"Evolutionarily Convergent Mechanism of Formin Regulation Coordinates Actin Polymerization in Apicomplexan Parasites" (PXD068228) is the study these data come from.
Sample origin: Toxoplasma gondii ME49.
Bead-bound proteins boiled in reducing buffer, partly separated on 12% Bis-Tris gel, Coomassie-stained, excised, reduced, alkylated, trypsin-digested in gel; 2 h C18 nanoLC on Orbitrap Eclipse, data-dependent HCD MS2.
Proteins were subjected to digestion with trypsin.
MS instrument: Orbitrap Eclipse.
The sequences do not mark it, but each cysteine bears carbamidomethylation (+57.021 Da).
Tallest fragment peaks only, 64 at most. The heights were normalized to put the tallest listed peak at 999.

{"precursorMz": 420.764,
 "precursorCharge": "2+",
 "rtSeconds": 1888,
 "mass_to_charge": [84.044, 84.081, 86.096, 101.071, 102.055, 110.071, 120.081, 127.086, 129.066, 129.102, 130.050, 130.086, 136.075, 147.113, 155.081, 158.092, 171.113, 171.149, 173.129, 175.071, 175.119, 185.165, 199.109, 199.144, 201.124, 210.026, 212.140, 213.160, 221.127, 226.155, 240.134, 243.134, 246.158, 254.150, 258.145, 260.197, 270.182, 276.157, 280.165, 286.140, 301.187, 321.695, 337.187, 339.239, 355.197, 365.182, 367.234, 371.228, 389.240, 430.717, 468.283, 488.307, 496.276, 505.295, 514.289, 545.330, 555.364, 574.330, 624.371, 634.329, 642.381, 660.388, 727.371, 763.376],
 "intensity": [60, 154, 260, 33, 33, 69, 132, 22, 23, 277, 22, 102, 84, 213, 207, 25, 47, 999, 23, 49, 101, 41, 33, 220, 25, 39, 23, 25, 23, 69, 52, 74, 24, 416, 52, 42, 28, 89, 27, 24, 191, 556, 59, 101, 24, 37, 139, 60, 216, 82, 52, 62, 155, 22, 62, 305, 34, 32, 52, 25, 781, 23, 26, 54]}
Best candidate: VVPGVLEK (99%)
Mods: none; Chemical formula: C39H69N9O11; Theoretical neutral mass: 839.5117 Da; Matched intensity: 76%; Species: Toxoplasma gondii; Neutral mass: 839.513 Da
Peak annotations: 84.044 is immonium E-H2O | 84.081 is immonium K-NH3 | 86.096 is immonium L/I | 102.055 is immonium E | 127.086 is int PG-CO | 129.102 is y1-H2O | 130.086 is y1-NH3 | 147.113 is y1 | 155.081 is int PG | 171.149 is a2 | 185.165 is int VL-CO | 199.144 is b2 | 213.160 is int VL | 243.134 is int LE | 254.150 is int VPG | 258.145 is y2-H2O | 270.182 is int GVL | 276.157 is y2 | 321.695 is y6++ | 367.234 is int PGVL | 371.228 is y7++ | 389.240 is y3 | 488.307 is y4 | 496.276 is int PGVLE | 545.330 is y5 | 624.371 is y6-H2O | 642.381 is y6